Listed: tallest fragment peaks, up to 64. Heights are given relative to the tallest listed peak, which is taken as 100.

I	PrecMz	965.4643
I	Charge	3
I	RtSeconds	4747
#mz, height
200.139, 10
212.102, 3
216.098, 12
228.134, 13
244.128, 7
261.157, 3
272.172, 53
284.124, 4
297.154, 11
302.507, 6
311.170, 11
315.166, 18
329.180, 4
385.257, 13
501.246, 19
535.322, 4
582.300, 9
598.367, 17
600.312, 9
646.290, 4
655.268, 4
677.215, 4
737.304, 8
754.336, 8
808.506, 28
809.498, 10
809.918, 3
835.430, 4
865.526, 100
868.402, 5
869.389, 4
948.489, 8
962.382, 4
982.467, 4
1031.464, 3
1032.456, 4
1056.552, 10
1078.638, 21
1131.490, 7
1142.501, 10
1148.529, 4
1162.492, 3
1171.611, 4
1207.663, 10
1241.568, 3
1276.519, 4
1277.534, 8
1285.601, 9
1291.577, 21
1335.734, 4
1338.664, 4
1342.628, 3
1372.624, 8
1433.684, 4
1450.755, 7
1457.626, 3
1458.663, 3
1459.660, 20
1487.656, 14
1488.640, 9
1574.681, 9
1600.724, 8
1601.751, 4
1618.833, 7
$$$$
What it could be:
1. NTVWVSC(cam)EGENPADQENVGPINVIPR [0.99]
Elemental formula: C123H192N36O43S | Theoretical neutral mass: 2893.3665 Da | Precursor mass error: +1.6 ppm | Intensity explained: 59% | Backbone bonds with an ion: 15 of 25 | Taxon: Nasonia vitripennis | Stretches of unproven order: N1-T2, S6-E10, P12-A13, N17-V18, P20-I21, N22-V23, P25-R26
Identified fragments: 200.139 internal IN-28, 212.102 internal NP, 216.098 b(2), 228.134 internal IN, 272.172 y(2), 284.124 internal PAD, 297.154 b(3)-18, 315.166 b(3), 385.257 y(3), 501.246 b(4), 582.300 b(5)-18, 598.367 y(5), 600.312 b(5), 655.268 internal PADQEN, 808.506 y(7), 809.918 y(15)^2+, 865.526 y(8), 1078.638 y(10), 1162.492 b(10), 1207.663 y(11), 1276.519 b(11), 1335.734 y(12), 1450.755 y(13), 1618.833 y(15)
Probably mixed in: SVGIDPAPYYWYTDQR, charge 2, m/z 965.95; its peaks: 244.128 b(3), 1031.464 y(7), 1291.577 y(9), 1459.660 y(11), 1574.681 y(12)

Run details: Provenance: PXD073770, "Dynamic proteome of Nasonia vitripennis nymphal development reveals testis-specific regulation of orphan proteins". The sample originates from Nasonia vitripennis. The peptides result from digestion with trypsin. Spectra were acquired on Q Exactive HF.